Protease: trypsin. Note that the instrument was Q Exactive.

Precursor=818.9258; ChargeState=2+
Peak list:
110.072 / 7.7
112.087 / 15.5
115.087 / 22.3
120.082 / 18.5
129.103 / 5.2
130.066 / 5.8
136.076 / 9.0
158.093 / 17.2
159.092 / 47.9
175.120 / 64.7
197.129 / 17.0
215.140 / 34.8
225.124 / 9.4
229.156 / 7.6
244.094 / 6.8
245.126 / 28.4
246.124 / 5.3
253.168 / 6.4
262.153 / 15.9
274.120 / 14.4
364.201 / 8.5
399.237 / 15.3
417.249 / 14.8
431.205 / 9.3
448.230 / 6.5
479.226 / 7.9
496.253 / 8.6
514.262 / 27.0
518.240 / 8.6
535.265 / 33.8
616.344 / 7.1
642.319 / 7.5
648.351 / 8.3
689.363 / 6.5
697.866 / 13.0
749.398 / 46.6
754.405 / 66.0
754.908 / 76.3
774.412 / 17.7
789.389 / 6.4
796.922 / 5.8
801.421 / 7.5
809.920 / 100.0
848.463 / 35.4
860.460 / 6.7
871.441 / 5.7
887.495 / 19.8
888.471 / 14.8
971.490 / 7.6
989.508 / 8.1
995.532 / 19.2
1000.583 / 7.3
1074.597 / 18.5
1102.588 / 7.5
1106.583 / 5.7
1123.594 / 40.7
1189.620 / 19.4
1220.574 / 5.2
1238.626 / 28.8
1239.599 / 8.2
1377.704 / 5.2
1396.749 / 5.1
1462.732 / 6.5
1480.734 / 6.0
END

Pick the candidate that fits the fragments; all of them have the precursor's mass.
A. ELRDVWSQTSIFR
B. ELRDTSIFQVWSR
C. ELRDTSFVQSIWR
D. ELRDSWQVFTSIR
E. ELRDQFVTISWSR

ELRDQFVTISWSR, candidate E. Ion matches (b and y): 8 for A, 11 for B, 9 for C, 8 for D and 21 for E.

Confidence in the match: confident, 99%
Interpreted peaks: 175.120 y(1)+; 262.153 y(2)+; 448.230 y(3)+; 535.265 y(4)+; 648.351 y(5)+; 749.398 y(6)+; 848.463 y(7)+; 995.532 y(8)+; 1123.594 y(9)+; 1238.626 y(10)+; 697.866 y(11)++; 754.405 y(12)++; 399.237 b(3)+; 514.262 b(4)+; 642.319 b(5)+; 789.389 b(6)+; 888.471 b(7)+; 989.508 b(8)+; 1102.588 b(9)+; 1189.620 b(10)+; 1462.732 b(12)+; 158.093 y(1)-NH3+; 245.126 y(2)-NH3+; 431.205 y(3)-NH3+; 518.240 y(4)-NH3+; 1106.583 y(9)-NH3+; 1377.704 y(11)-NH3+; 225.124 b(2)-H2O+; 496.253 b(4)-H2O+; 871.441 b(7)-NH3+; 971.490 b(8)-H2O+; 215.140 a(2)+; 860.460 a(7)+; 1074.597 a(9)+; 809.920 precursor-H2O++; 244.094 internal DQ; 246.124 internal SW-CO; 274.120 internal SW; 112.087 Imm-R-NH3; 120.082 Imm-F; 159.092 Imm-W; 754.908 y(12)++ 13C